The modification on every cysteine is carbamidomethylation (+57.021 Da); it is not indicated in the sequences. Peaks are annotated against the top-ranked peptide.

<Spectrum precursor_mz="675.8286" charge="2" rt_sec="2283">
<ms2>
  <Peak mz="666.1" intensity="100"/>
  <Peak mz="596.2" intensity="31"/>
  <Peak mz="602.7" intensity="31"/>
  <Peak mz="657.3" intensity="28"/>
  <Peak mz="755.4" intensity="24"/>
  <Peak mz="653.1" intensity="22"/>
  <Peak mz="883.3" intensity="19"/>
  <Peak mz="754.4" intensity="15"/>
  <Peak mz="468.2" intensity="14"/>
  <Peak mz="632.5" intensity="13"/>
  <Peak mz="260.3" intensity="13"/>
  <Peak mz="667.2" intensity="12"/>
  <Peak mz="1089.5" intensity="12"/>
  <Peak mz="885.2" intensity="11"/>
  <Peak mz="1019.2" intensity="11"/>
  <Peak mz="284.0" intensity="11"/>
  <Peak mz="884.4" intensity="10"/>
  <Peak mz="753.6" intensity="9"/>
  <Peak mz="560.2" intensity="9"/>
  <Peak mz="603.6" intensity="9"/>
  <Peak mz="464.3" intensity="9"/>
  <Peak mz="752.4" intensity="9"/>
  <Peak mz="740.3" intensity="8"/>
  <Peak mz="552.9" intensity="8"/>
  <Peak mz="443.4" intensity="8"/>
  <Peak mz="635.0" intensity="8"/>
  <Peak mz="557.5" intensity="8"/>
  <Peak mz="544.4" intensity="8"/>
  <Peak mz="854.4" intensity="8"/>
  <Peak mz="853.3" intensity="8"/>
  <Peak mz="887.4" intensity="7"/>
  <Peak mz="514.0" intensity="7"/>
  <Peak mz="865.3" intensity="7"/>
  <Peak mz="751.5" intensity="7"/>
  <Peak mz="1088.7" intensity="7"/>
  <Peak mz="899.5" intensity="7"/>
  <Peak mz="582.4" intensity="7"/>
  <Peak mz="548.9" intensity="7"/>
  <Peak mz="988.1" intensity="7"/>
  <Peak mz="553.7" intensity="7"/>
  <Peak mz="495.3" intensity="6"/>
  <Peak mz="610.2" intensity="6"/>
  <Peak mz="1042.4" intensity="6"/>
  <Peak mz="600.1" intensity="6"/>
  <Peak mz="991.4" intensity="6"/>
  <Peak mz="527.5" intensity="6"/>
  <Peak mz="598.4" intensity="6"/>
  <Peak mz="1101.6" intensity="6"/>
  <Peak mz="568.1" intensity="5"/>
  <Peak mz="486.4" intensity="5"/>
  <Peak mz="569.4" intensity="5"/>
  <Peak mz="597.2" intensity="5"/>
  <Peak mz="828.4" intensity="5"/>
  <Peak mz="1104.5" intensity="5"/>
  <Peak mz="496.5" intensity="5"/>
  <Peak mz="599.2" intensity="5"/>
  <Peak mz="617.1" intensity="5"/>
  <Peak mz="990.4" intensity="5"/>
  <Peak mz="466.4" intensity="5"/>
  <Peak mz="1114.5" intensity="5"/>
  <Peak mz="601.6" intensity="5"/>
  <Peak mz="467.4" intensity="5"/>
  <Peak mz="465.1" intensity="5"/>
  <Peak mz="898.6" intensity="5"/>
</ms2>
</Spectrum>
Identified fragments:
y2: 284.0
y4: 468.2
y7: 755.4
y8: 854.4
y9: 991.4
b5: 596.2
b6: 653.1
b7: 754.4
b8: 883.3
y10-17: 1089.5
b8-18: 865.3
a5: 568.1
b8 M+1: 884.4
Assignment: LMDHVGTEPSMK[+6.0201], 99%
Elemental formula: C50[13C]6H93N15O19S2 | Calculated monoisotopic mass: 1349.6415 Da | Share of listed intensity explained: 27% | Backbone bonds with an ion: 7 of 11 | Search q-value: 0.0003 | Taxon: Mus musculus | Precursor neutral mass: 1349.643 Da | Order not shown by the fragments: L1-D3, P9-S10, M11-K12

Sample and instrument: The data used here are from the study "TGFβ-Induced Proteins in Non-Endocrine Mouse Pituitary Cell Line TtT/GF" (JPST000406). Organism: Mus musculus. Protein cleavage by trypsin. Acquisition was done on LTQ Orbitrap. Expect fragment mass errors of up to 0.5 m/z.